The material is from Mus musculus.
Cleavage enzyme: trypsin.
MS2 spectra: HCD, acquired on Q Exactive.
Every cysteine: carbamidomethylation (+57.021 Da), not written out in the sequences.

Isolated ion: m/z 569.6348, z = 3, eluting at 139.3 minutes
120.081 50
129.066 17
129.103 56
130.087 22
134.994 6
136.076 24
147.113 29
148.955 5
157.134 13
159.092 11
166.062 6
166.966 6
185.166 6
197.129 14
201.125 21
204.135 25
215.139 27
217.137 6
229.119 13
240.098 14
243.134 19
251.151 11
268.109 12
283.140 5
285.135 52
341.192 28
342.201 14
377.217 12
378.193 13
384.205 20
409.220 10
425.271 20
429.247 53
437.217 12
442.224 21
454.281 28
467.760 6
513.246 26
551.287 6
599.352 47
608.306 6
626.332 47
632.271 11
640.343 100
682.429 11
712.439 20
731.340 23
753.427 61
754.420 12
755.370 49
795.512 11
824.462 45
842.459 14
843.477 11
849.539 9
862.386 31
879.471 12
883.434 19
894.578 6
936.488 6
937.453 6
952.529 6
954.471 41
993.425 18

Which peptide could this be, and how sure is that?
1. FHVELEQALADLHGK (very high)

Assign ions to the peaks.
120.081: imm F | 129.103: y1-H2O | 130.087: y1-NH3 | 147.113: y1 | 201.125: VE-CO internal | 204.135: y2 | 215.139: EL-CO internal | 229.119: VE internal | 243.134: EL internal | 251.151: LH internal | 285.135: b2 | 341.192: y3 | 342.201: VEL internal | 377.217: y7^2+ | 378.193: b6^2+ | 384.205: b3 | 437.217: ADLH internal | 442.224: b7^2+ | 454.281: y4 | 467.760: y9-H2O^2+ | 513.246: b4 | 626.332: b5 | 640.343: y6 | 753.427: y7 | 755.370: b6 | 824.462: y8 | 883.434: b7 | 937.453: b8-NH3 | 952.529: y9 | 954.471: b8
Probable second peptide in the scan: KDCEVVMMIGLPGAGK [z=3] - 429.247: y5 | 599.352: y7 | 632.271: b5 | 712.439: y8 | 731.340: b6 | 843.477: y9 | 862.386: b7 | 993.425: b8